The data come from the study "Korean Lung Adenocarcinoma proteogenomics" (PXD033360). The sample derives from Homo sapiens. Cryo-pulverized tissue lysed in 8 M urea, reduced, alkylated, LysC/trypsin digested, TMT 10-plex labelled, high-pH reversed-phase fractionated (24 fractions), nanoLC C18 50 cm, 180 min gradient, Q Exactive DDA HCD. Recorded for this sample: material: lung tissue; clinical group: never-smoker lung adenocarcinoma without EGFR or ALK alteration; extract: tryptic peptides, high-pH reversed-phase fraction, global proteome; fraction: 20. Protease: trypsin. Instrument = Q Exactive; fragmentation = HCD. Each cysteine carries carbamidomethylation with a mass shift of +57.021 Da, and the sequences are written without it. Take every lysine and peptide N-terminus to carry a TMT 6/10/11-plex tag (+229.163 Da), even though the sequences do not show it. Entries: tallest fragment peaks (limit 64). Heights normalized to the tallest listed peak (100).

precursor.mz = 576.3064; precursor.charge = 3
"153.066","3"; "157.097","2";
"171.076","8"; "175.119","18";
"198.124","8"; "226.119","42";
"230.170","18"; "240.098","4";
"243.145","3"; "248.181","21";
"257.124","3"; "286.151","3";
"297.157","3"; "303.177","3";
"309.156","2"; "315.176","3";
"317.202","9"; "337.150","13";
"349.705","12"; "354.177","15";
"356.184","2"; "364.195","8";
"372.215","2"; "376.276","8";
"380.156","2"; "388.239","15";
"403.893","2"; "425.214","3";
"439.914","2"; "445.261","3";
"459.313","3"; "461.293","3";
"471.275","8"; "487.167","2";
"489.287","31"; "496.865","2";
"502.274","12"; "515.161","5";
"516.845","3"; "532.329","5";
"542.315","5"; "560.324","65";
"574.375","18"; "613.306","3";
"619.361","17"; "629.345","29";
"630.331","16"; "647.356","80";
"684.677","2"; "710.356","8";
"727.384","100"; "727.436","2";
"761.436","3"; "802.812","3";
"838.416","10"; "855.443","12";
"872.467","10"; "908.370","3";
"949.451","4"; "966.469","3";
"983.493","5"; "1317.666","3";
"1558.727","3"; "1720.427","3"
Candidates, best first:
#1 SATASPQQPQAQQR, very high
Elemental formula: C68[13C]4H120N23[15N]O25
Calculated monoisotopic mass: 1725.8961 Da
Peak assignments: 175.119 y1, 198.124 int(PQ-CO), 226.119 int(PQ), 230.170 cleaved tag, 257.124 int(QQ), 286.151 y2-NH3, 297.157 int(PQA), 303.177 y2, 317.202 b1, 354.177 int(PQQ), 364.195 y6^2, 388.239 b2, 425.214 int(QPQA), 461.293 a3, 471.275 b3-H2O, 489.287 b3, 502.274 y4, 532.329 a4, 542.315 b4-H2O, 560.324 b4, 613.306 y5-NH3, 619.361 a5, 629.345 b5-H2O, 630.331 y5, 647.356 b5, 710.356 y6-NH3, 727.384 y6, 838.416 y7-NH3, 855.443 y7, 872.467 b7, 966.469 y8-NH3, 983.493 y8